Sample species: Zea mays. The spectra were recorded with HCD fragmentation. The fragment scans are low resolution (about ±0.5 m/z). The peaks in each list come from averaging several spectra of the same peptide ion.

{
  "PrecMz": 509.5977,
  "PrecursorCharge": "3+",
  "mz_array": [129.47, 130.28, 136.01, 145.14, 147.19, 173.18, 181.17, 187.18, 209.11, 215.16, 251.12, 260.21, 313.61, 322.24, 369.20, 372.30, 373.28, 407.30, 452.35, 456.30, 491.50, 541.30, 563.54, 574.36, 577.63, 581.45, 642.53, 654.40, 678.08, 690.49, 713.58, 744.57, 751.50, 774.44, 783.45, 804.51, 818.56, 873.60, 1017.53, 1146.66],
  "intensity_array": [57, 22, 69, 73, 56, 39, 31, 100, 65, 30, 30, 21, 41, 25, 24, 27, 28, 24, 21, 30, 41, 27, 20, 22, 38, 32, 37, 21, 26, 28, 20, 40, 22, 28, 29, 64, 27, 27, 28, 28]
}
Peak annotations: 147.19 y1 +K, 260.21 y2 +I, 187.18 y3++ +L, 581.45 y5 +AH, 744.57 y6 +Y, 873.60 y7 +E, 1146.66 y9 +C(cam)I, 642.53 y10++ +H, 678.08 y11++ +A, 452.35 y11+++, 713.58 y12++ +A, 173.18 b2 +TA, 541.30 b5 +AHC(cam), 654.40 b6 +I, 783.45 b7 +E, 1017.53 b9 +YA, 577.63 b10++ +H, 563.54 y5-H2O, 145.14 a2, 136.01 immonium Y
Interpretation: TAAHC(cam)IEYAHLIK
ID confidence: confident
PTMs: carbamidomethylation on C5
Monoisotopic mass: 1525.7711 Da
Explained intensity: 53%
Cleavages seen: 12 of 12
Residues whose order the peaks leave open: none